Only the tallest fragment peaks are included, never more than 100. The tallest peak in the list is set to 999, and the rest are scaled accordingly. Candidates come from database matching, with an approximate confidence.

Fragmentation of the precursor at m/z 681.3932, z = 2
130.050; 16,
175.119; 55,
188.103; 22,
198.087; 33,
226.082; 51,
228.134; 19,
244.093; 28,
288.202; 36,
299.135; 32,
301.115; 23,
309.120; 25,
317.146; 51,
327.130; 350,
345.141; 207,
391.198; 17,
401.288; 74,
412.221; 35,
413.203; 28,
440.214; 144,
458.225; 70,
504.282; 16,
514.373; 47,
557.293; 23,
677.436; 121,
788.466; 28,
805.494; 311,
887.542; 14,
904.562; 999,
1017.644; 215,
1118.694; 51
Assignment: [Acetyl]-SNTIVQYILLR 0.99
Precursor mass error: +0.3 ppm
Explained intensity: 94%
Neutral mass: 1360.772 Da
Stretches of unproven order: none
Fragment ions: b1 130.05 | y1 175.12 | b2-H2O 226.08 | int VQ 228.13 | b2 244.09 | y2 288.20 | a3 317.15 | b3-H2O 327.13 | b3 345.14 | int VQY 391.20 | y3 401.29 | b4-H2O 440.21 | b4 458.23 | int IVQY 504.28 | y4 514.37 | b5 557.29 | y5 677.44 | y6-NH3 788.47 | y6 805.49 | y7-NH3 887.54 | y7 904.56 | y8 1017.64 | y9 1118.69

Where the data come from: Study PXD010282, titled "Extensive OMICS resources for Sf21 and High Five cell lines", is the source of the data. The study's record names Spodoptera frugiperda and Trichoplusia ni. Enzymatic digestion was performed using trypsin. Multiply charged fragments may be listed at their singly charged m/z, since the data were charge-deconvoluted.